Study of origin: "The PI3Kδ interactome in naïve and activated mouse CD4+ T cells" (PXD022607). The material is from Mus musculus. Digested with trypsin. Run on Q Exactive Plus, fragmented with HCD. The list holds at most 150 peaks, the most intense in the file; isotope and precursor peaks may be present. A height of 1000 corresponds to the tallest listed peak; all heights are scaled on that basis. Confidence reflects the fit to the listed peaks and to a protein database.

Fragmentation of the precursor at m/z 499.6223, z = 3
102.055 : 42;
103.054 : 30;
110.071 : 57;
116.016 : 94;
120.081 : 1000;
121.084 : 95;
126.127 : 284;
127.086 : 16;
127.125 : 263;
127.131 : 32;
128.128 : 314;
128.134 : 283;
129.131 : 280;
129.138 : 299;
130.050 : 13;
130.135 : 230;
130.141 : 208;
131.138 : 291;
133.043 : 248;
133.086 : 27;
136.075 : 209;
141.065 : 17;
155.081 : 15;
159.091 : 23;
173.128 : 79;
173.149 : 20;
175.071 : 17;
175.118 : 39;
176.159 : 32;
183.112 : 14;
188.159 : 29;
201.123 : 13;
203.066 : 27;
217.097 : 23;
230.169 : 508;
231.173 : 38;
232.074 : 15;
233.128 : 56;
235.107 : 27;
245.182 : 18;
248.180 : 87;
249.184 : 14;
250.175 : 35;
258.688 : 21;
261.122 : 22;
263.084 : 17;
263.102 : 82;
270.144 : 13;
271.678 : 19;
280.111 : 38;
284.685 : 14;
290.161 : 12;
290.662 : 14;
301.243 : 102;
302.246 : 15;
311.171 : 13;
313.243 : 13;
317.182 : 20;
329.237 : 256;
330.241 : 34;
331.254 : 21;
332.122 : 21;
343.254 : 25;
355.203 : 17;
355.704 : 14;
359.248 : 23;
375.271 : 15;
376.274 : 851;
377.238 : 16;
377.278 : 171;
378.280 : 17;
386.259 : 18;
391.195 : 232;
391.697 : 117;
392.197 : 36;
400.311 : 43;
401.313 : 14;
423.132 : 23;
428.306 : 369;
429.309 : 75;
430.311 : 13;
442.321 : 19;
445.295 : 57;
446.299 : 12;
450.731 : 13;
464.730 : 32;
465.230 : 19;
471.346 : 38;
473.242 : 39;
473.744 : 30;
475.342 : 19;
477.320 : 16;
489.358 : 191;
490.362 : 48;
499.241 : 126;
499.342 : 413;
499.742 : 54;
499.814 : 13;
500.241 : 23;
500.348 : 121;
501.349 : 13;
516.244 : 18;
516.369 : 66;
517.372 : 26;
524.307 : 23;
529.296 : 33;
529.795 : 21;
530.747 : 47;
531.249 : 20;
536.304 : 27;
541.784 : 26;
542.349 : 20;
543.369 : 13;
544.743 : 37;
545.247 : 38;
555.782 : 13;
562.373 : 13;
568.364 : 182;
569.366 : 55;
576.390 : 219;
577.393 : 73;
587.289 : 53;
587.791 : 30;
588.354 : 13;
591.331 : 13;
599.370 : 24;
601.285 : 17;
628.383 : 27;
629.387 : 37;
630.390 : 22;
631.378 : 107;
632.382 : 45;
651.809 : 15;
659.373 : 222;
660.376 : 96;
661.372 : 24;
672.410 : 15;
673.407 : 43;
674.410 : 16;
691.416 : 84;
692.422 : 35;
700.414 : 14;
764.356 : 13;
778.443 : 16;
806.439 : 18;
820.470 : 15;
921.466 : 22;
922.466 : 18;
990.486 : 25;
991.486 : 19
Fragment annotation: 120.081 is F immonium | 121.084 is F immonium 13C | 126.127 is tag reporter | 127.125 is tag reporter | 127.131 is tag reporter | 128.128 is tag reporter | 128.134 is tag reporter | 129.131 is tag reporter | 129.138 is tag reporter | 130.135 is tag reporter | 130.141 is tag reporter | 131.138 is tag reporter | 133.043 is C(cam) immonium | 173.128 is internal SL-CO | 175.071 is internal DS-CO | 183.112 is internal SL-H2O | 201.123 is internal SL | 203.066 is internal DS | 230.169 is cleaved tag | 231.173 is cleaved tag 13C | 232.074 is internal AC(cam) | 235.107 is internal FD-CO | 245.182 is y2++ | 263.102 is internal FD | 301.243 is a1 | 302.246 is a1 13C | 329.237 is b1 | 330.241 is b1 13C | 359.248 is y1-NH3 | 376.274 is y1 | 377.278 is y1 13C | 378.280 is y1 13C2 | 400.311 is a2 | 401.313 is a2 13C | 423.132 is internal C(cam)FD | 428.306 is b2 | 429.309 is b2 13C | 430.311 is b2 13C2 | 471.346 is a3 | 489.358 is y2 | 490.362 is y2 13C | 576.390 is y3 | 577.393 is y3 13C | 631.378 is a4 | 632.382 is a4 13C | 659.373 is b4 | 660.376 is b4 13C | 673.407 is y4-H2O | 674.410 is y4-H2O 13C | 691.416 is y4 | 692.422 is y4 13C | 778.443 is a5 | 806.439 is b5 | 820.470 is y5-H2O | 921.466 is b6 | 922.466 is b6 13C | 990.486 is b7-H2O | 991.486 is b7-H2O 13C
Best match: (tmt)-VVAC(cam)FDSLK(tmt)
Reliability: very strong
Molecular formula: C62[13C]8H115N13[15N]2O18S
Explained intensity: 69%
Bond coverage: 7 of 8
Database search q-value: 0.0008
Protein: Muscleblind-like protein 3 (Mbnl3, Q8R003)
Location: 51-59
Observed mass: 1495.845 Da
Order not fixed by the main ion series: A3-C4